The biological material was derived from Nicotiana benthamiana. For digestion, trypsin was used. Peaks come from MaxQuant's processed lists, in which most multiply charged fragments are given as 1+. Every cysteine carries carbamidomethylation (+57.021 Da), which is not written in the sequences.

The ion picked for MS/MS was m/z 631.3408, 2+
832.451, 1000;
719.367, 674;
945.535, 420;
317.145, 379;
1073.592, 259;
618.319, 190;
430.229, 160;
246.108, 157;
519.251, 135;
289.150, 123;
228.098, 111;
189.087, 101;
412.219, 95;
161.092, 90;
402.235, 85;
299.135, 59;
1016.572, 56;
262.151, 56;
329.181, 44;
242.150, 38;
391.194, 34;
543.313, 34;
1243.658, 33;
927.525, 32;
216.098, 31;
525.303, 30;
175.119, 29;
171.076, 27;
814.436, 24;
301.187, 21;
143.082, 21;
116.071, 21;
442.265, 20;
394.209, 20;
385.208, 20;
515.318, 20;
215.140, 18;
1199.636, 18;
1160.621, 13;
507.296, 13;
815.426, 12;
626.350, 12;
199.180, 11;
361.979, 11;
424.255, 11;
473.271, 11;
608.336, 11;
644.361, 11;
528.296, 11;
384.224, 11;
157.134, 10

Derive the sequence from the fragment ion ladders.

A precursor at m/z 631.3408 with charge 2+ means a neutral mass of 1260.667 Da.

y series | from C-terminus | start H2O + H+ (19.018):
y1 175.119: +156.101 = R
y2 262.151: +87.032 = S
y3 391.194: +129.043 = E
y4 519.251: +128.057 = Q
y5 618.319: +99.068 = V
y6 719.367: +101.048 = T
y7 832.451: +113.084 = L/I
y8 945.535: +113.084 = L/I
y9 1016.572: +71.037 = A
y10 1073.592: +57.020 = G
y11 1160.621: +87.029 = S
Beyond the last y ion, up to the whole peptide (MH+): 101.05 = T

The b ladder begins at 1.007 (a proton) and is read from the N-terminus:
b2 189.087: +188.080 = a gap that may be G + M, or S + T (this step gives no order)
b3 246.108: +57.021 = G
b4 317.145: +71.037 = A
b5 430.229: +113.084 = L/I
b6 543.313: +113.084 = L/I
b7 644.361: +101.048 = T

The match is the peptide TSGAILTVQESR. Its calculated mass is 1260.667 Da. The masses do not tell L from I, so that choice is not read from the ladders.

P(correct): 99%
Peak annotations:
175.12 → y1
262.15 → y2
391.19 → y3
519.25 → y4
618.32 → y5
719.37 → y6
832.45 → y7
945.54 → y8
473.27 → y8++
1016.57 → y9
1073.59 → y10
1160.62 → y11
189.09 → b2
246.11 → b3
317.15 → b4
430.23 → b5
543.31 → b6
644.36 → b7
814.44 → y7-H2O
815.43 → y7-NH3
927.53 → y8-H2O
528.30 → y10-H2O++
171.08 → b2-H2O
228.10 → b3-H2O
299.14 → b4-H2O
412.22 → b5-H2O
525.30 → b6-H2O
626.35 → b7-H2O
161.09 → a2
289.15 → a4
402.24 → a5
515.32 → a6
215.14 → internal LT
216.10 → internal SGA
242.15 → internal GAI
329.18 → internal TVQ
442.27 → internal LTVQ